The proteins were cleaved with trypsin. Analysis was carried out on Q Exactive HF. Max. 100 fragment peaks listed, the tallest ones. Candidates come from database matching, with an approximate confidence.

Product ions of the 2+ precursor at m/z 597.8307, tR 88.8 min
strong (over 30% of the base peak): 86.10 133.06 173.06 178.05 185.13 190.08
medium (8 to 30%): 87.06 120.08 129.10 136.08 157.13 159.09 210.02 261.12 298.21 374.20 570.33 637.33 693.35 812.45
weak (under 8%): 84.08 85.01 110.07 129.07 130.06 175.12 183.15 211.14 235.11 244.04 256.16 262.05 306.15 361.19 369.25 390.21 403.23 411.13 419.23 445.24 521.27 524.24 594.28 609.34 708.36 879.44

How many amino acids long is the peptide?
Length: 12 residues.

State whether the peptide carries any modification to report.
No.

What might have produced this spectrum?
ALLAYAFALAGN, firm, 99%

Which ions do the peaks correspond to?
86.10: Imm-L/I, 87.06: Imm-N, 120.08: Imm-F, 129.07: AG internal, 133.06: y1, 136.08: Imm-Y, 157.13: a2, 173.06: y2-NH3, 185.13: b2, 190.08: y2, 235.11: AY internal, 256.16: ALA internal, 261.12: y3, 298.21: b3, 306.15: AYA internal, 369.25: b4, 374.20: y4, 403.23: AFAL internal, 419.23: LAYA internal, 445.24: y5

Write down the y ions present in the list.
y1, y2, y3, y4 and y5.